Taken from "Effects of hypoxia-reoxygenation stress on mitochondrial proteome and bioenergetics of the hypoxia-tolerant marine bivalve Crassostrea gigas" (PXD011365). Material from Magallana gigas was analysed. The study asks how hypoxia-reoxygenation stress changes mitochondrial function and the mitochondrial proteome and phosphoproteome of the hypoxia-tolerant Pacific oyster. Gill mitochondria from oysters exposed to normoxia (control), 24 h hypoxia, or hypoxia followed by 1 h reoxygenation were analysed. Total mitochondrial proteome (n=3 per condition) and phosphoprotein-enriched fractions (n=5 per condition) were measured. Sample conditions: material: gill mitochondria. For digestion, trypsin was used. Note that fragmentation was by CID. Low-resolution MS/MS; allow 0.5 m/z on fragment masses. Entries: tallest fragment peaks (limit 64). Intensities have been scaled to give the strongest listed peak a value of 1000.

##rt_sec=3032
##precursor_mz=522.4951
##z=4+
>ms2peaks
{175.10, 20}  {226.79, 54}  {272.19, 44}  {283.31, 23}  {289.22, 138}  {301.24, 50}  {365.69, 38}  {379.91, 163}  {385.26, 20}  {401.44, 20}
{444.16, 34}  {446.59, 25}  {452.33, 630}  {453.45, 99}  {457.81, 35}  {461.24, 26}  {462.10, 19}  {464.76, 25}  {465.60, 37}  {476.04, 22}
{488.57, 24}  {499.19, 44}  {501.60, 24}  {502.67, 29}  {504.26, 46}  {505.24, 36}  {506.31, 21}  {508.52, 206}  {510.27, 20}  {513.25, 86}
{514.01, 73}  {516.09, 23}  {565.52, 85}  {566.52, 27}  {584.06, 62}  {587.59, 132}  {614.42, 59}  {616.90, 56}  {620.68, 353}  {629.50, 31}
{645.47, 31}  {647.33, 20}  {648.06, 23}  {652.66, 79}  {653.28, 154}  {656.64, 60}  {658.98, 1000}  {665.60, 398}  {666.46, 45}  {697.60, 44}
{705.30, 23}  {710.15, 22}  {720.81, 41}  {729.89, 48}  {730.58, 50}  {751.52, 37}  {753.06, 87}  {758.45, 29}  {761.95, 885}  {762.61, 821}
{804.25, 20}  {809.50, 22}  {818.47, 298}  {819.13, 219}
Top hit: LDRPFEYDHYGEIYNR (confidence 99%)
PTMs: none
Theoretical neutral mass: 2085.9545 Da
Cleavages seen: 11 of 15
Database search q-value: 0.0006
Source protein: G8 domain-containing protein (A0A8W8NM56)
Stretches of unproven order: P4-F5, Y7-H9, G11-E12
Ion assignments:
175.10	y1
289.22	y2
379.91	b6++
385.26	b3
452.33	y3
453.45	y3 iso1
508.52	b12+++
565.52	y4
566.52	y4 iso1
587.59	b9++
620.68	y14+++
629.50	b5
658.98	y15+++
665.60	y10++
729.89	y11++
751.52	y6
753.06	b12-H2O++
758.45	b6
761.95	b12++
818.47	b13++